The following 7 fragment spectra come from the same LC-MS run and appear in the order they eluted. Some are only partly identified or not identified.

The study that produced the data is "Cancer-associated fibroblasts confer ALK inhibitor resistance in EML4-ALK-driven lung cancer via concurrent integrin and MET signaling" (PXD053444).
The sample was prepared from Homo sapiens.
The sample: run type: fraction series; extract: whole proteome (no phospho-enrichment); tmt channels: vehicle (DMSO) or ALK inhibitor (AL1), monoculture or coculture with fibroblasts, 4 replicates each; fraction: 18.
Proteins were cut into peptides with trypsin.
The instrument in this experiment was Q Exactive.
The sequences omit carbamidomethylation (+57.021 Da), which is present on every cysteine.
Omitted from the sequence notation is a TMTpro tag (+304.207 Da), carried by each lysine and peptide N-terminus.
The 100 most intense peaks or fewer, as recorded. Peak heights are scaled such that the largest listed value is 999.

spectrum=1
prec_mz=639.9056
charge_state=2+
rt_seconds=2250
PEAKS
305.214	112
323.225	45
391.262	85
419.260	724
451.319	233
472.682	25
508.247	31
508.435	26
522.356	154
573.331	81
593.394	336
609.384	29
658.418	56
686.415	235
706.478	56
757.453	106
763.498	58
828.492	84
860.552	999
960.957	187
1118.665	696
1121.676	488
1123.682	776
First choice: NPGIAAK
Chance of being right: 0.99
Runners-up: nothing close
Molecular formula: C45[13C]14H101N11[15N]4O15
Precursor mass error: +1.1 ppm
Species: Homo sapiens
Residues whose order the peaks leave open: none
Peaks accounted for: 305.214 -> whole tag; 391.262 -> a1; 419.260 -> b1; 451.319 -> y1; 522.356 -> y2; 573.331 -> b3; 593.394 -> y3; 658.418 -> a4; 686.415 -> b4; 706.478 -> y4; 757.453 -> b5; 763.498 -> y5; 828.492 -> b6; 860.552 -> y6

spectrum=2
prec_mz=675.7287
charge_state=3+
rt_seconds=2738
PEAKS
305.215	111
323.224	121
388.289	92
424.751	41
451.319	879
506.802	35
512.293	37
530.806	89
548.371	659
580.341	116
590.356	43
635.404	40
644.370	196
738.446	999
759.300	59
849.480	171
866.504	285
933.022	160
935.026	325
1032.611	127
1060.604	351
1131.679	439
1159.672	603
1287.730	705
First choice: ERQVATAVQWTK
Chance of being right: 0.90
Runners-up: nothing close
Molecular formula: C78[13C]14H151N21[15N]4O25
Precursor mass error: -1.1 ppm
Species: Homo sapiens
Residues whose order the peaks leave open: E1-R2, Q3-A7, W10-T11
Peaks accounted for: 305.215 -> whole tag; 424.751 -> y4-H2O++; 451.319 -> y1; 530.806 -> b7++; 580.341 -> b8++; 590.356 -> b2; 644.370 -> b9++; 738.446 -> y3; 849.480 -> y4-NH3; 866.504 -> y4; 1032.611 -> a7; 1060.604 -> b7; 1131.679 -> a8; 1159.672 -> b8; 1287.730 -> b9

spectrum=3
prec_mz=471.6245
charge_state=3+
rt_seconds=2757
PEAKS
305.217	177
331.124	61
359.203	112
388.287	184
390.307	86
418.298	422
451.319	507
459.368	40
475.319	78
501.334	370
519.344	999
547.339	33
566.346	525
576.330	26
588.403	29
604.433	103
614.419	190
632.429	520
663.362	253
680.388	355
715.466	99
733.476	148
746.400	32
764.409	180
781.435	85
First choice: ITITNDK
Chance of being right: 0.50
Runners-up: ITLTNDK (confidence 0.50)
Peaks accounted for for the first candidate: 331.124 -> internal TND; 418.298 -> b1; 451.319 -> y1; 501.334 -> b2-H2O; 519.344 -> b2; 566.346 -> y2; 604.433 -> a3; 614.419 -> b3-H2O; 632.429 -> b3; 663.362 -> y3-NH3; 680.388 -> y3; 715.466 -> b4-H2O; 733.476 -> b4; 764.409 -> y4-NH3; 781.435 -> y4

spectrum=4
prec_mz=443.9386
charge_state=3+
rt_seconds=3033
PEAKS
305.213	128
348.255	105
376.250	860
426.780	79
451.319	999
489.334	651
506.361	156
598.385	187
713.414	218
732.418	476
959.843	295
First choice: ALGDAFK
Chance of being right: 0.95
Runners-up: nothing close
Molecular formula: C49[13C]14H102N10[15N]4O16
Precursor mass error: -0.7 ppm
Species: Homo sapiens
Residues whose order the peaks leave open: G3-A5
Peaks accounted for: 305.213 -> whole tag; 348.255 -> a1; 376.250 -> b1; 451.319 -> y1; 489.334 -> b2; 598.385 -> y2; 732.418 -> b5

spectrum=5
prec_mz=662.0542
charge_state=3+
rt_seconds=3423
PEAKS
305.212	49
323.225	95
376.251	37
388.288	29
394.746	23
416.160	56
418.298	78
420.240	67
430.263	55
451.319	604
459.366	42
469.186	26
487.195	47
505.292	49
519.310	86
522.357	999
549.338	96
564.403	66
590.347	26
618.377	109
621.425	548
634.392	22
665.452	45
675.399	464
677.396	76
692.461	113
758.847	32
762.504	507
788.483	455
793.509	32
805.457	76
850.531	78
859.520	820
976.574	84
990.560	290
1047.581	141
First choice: AEIGIAMGSGTAVAK
Chance of being right: 0.99
Runners-up: nothing close
Molecular formula: C74[13C]14H152N18[15N]4O26S
Precursor mass error: +4.4 ppm
Residues whose order the peaks leave open: none
Peaks accounted for: 305.212 -> whole tag; 376.251 -> b1; 451.319 -> y1; 505.292 -> b2; 522.357 -> y2; 618.377 -> b3; 621.425 -> y3; 675.399 -> b4; 692.461 -> y4; 788.483 -> b5; 793.509 -> y5; 850.531 -> y6; 859.520 -> b6; 976.574 -> y8-H2O; 990.560 -> b7; 1047.581 -> b8

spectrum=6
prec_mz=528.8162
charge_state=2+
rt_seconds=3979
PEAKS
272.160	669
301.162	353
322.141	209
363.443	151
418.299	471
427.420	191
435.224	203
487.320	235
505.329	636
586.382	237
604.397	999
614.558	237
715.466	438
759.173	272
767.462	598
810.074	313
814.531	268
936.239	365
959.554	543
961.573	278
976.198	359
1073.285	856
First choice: ISVYGTL
Chance of being right: 0.90
Runners-up: nothing close
Molecular formula: C43[13C]7H82N8[15N]2O14
Precursor mass error: -0.9 ppm
Species: Homo sapiens
Residues whose order the peaks leave open: G5-L7
Peaks accounted for: 272.160 -> y3-H2O; 322.141 -> internal YGT; 418.299 -> b1; 435.224 -> y4-H2O; 487.320 -> b2-H2O; 505.329 -> b2; 586.382 -> b3-H2O; 604.397 -> b3; 767.462 -> b4

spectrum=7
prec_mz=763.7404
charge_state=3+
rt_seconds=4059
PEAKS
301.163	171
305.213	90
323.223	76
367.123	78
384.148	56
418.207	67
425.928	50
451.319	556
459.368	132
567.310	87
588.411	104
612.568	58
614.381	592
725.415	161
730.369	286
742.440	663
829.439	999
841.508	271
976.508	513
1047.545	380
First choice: FDYVFAENGTVQYK
Chance of being right: 0.99
Runners-up: nothing close
Molecular formula: C95[13C]14H159N19[15N]4O30
Precursor mass error: +0.8 ppm
Species: Homo sapiens
Residues whose order the peaks leave open: F1-D2, E7-T10
Peaks accounted for: 305.213 -> whole tag; 451.319 -> y1; 567.310 -> b2; 614.381 -> y2; 725.415 -> y3-NH3; 730.369 -> b3; 742.440 -> y3; 829.439 -> b4; 841.508 -> y4; 976.508 -> b5; 1047.545 -> b6